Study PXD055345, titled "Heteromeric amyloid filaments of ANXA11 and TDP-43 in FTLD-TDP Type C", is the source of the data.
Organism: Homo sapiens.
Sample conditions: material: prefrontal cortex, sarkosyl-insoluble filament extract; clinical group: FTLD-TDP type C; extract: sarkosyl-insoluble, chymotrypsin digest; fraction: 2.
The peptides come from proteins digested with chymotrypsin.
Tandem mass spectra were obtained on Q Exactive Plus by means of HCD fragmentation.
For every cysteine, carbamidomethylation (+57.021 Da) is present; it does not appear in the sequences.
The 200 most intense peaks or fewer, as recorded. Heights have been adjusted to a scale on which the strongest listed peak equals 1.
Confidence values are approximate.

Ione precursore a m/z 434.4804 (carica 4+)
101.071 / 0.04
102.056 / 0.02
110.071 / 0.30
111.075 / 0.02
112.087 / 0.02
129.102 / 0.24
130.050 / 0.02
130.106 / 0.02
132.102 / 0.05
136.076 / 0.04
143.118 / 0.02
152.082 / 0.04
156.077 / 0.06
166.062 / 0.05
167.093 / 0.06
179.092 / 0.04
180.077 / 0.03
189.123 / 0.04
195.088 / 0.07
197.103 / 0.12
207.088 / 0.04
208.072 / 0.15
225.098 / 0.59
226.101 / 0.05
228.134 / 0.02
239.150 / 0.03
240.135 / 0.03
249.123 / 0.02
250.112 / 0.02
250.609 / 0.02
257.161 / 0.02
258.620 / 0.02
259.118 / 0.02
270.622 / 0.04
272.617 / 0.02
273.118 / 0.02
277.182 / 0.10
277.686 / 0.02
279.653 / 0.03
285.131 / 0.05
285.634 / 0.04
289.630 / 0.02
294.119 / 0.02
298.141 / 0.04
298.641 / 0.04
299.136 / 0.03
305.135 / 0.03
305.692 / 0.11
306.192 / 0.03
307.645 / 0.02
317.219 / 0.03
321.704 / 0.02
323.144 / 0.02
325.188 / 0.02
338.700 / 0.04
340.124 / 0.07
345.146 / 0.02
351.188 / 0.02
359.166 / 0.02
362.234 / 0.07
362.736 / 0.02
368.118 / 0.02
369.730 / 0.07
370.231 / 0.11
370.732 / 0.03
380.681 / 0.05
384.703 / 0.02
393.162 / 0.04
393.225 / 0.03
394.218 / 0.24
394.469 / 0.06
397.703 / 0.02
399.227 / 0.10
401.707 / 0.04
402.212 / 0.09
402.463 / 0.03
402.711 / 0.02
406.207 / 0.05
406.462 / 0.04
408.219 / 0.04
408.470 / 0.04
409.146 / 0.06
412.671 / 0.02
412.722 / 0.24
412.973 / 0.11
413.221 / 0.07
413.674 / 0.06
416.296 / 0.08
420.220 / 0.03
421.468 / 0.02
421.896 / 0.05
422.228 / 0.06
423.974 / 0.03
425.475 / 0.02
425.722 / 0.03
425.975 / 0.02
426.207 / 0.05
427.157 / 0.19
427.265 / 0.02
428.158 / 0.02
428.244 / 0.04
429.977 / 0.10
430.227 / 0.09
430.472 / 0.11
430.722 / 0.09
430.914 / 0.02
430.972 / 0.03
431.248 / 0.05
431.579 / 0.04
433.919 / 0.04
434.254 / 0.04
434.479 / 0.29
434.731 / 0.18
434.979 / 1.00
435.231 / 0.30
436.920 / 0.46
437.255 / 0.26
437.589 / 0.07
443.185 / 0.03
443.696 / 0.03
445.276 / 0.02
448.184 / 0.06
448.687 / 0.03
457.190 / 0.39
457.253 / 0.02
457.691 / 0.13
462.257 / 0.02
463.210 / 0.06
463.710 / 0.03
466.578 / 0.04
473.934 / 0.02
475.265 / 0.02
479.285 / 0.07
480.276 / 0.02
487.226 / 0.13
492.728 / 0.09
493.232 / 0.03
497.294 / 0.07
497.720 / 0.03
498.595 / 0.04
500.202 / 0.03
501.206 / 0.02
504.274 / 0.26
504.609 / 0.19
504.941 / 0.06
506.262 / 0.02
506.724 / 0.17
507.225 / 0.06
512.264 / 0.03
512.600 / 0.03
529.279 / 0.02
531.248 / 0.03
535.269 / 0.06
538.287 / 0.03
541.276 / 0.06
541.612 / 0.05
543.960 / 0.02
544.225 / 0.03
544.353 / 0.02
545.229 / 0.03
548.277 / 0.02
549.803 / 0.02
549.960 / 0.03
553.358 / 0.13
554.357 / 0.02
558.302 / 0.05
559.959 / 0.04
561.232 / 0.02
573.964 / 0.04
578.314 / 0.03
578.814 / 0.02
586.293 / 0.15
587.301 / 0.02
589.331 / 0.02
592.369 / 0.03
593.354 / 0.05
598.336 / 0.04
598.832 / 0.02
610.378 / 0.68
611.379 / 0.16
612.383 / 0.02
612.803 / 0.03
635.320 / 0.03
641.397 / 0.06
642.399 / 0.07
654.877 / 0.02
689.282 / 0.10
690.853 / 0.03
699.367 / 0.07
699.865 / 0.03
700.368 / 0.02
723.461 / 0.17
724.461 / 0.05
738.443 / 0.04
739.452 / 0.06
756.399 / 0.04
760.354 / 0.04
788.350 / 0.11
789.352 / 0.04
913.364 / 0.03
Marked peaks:
mz,ion
101.071,immonium Q
110.071,immonium H
111.075,immonium H 13C
112.087,immonium R-NH3
132.102,y1
167.093,internal GH-CO
195.088,internal GH
197.103,a2
207.088,b2-H2O
225.098,b2
226.101,b2 13C
228.134,internal QV
277.182,y4(2+)
277.686,y4(2+) 13C
294.119,b3-H2O
305.692,y5(2+)
306.192,y5(2+) 13C
340.124,internal HSD
351.188,internal GHR
359.166,internal DSR
362.234,y6(2+)
362.736,y6(2+) 13C
393.162,b7(2+)
409.146,b4-H2O
412.722,y14(4+)
412.973,y14(4+) 13C
413.221,y14(4+) 13C2
416.296,y3
427.157,b4
428.158,b4 13C
429.977,p-H2O(4+)
430.227,p-NH3(4+)
434.479,p(4+)
434.731,p(4+) 13C
436.920,y11(3+)
437.255,y11(3+) 13C
437.589,y11(3+) 13C2
448.184,b8-H2O(2+)
448.687,b8-H2O(2+) 13C
457.190,b8(2+)
457.691,b8(2+) 13C
475.265,y12(3+)
479.285,internal GHRK
487.226,internal SRDQ
497.720,b9-H2O(2+)
504.274,y13(3+)
504.609,y13(3+) 13C
504.941,y13(3+) 13C2
506.724,b9(2+)
507.225,b9(2+) 13C
535.269,b14(3+)
549.960,y14(3+)
553.358,y4
554.357,y4 13C
593.354,y5-NH3
610.378,y5
611.379,y5 13C
612.383,y5 13C2
654.877,y11(2+)
723.461,y6
724.461,y6 13C
Peptide: SHSDSRDQVIGHRKL 0.99
Chemical formula: C71H119N27O24 | Calculated mass: 1733.8921 Da | Error: +0.2 ppm | Explained intensity: 50% | Bond coverage: 11 of 14 | Protein match: SURP and G-patch domain-containing protein 2 (SUGP2, Q8IX01) | Position in protein: 114-128 | Organism: Homo sapiens | Stretches of unproven order: S5-D7, R13-K14